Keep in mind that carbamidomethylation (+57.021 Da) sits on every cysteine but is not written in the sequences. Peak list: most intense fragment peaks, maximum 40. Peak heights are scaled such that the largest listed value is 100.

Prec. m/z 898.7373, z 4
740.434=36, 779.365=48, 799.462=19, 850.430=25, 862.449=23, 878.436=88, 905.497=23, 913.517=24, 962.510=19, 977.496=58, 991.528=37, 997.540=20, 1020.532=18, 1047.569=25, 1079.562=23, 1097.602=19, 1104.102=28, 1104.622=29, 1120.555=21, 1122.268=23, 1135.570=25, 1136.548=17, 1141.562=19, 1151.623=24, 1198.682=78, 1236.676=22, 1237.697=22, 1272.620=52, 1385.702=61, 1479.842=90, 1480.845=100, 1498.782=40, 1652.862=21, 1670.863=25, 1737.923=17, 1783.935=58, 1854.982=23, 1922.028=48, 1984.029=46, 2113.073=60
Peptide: TQKDTYIAVDHLITALAEEPAITNALKEANIPK
Confidence: very likely
Modifications: none; Chemical formula: C160H263N41O52; Theoretical neutral mass: 3590.9196 Da; Error: +0.1 ppm; Bonds covered: 13 of 32; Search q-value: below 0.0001; From protein: Clp R domain-containing protein (SMACR_08097, A0A8S8ZQW4); Organism: Sordaria macrospora; Neutral mass: 3590.920 Da; Stretches of unproven order: T1-I7, A8-V9, T14-A15, P20-I22, T23-L26, K27-K33
Peak annotations:
740.434=36 y14(2+), 779.365=48 n/a, 799.462=19 y7, 850.430=25 b7, 862.449=23 n/a, 878.436=88 n/a, 905.497=23 n/a, 913.517=24 n/a, 962.510=19 n/a, 977.496=58 n/a, 991.528=37 n/a, 997.540=20 n/a, 1020.532=18 b9, 1047.569=25 y20(2+), 1079.562=23 n/a, 1097.602=19 n/a, 1104.102=28 y21(2+), 1104.622=29 n/a, 1120.555=21 n/a, 1122.268=23 n/a, 1135.570=25 b10, 1136.548=17 n/a, 1141.562=19 n/a, 1151.623=24 n/a, 1198.682=78 y11, 1236.676=22 n/a, 1237.697=22 n/a, 1272.620=52 b11, 1385.702=61 b12, 1479.842=90 y14, 1480.845=100 y14+i, 1498.782=40 b13, 1652.862=21 b15-H2O, 1670.863=25 b15, 1737.923=17 y16, 1783.935=58 b16, 1854.982=23 b17, 1922.028=48 y18, 1984.029=46 b18, 2113.073=60 b19

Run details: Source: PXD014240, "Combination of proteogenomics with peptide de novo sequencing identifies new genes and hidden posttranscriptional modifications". In terms of species, the sample is from Sordaria macrospora. Sample details: strain: R19027 (wild type); genotype: wild type; genome: PRJNA391581; material: mycelium; time: 7 days; medium: BMM liquid medium; method: trypsin digestion, pH 8. The peptides come from proteins digested with trypsin.